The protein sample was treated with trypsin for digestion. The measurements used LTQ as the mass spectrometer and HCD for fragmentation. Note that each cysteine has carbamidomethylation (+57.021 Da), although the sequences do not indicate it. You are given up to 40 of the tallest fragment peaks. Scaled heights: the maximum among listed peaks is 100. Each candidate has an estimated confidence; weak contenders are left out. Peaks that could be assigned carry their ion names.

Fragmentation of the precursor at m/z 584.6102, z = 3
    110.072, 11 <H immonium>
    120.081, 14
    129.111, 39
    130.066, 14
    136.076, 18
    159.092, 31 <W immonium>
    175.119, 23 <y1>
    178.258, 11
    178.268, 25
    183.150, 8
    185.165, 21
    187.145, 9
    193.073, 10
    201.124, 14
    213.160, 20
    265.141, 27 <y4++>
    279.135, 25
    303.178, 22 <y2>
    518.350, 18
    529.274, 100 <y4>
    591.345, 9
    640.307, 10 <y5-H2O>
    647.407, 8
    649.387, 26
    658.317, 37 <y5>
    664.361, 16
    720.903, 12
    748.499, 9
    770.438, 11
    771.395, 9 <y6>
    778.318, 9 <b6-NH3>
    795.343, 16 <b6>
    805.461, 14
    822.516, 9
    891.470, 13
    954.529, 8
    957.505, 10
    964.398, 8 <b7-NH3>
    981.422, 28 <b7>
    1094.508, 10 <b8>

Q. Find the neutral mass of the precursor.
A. Multiplying (m/z − 1.00728) by 3 gives a neutral mass of 1750.809 Da.

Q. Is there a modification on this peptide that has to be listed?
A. No, nothing to report.

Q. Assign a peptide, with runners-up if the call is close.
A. WENHLDWLEPEQR
Confidence: very high, 99%
Could also be: none close

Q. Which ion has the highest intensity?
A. The peak at m/z 529.274 belongs to y4, i.e. the last 4 residues (PEQR), charge 1+.